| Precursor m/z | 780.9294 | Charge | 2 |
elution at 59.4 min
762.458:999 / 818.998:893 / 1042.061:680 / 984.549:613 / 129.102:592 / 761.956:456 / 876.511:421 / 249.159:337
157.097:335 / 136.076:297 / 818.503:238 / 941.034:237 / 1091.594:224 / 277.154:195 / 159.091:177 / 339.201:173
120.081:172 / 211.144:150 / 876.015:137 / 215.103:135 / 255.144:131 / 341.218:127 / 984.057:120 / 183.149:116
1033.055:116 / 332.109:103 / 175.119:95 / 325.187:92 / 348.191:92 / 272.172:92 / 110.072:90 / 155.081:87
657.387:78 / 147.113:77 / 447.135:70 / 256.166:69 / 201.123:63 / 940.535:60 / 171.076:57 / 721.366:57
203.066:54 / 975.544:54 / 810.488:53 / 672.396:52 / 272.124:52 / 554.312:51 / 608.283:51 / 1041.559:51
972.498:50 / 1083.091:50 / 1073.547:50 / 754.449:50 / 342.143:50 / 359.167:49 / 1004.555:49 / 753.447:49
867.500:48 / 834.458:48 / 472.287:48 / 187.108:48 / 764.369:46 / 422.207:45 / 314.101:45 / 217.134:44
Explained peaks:
147.11	y1
422.21	y3
608.28	y4
721.37	y5
834.46	y6
1004.56	y8
129.10	y1-H2O
171.08	b2-H2O
272.12	b3-H2O
159.09	W immonium
Best match: TSTPGLGLLLWM[Oxidation]QK
Confidence: 90%
Runners-up: none
Chemical formula: C71H117N17O20S | Monoisotopic mass: 1559.8382 Da | Mass error: +3.9 ppm | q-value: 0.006

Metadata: Proteolysis: trypsin. For these measurements the instrument was Q Exactive and fragmentation was done by HCD.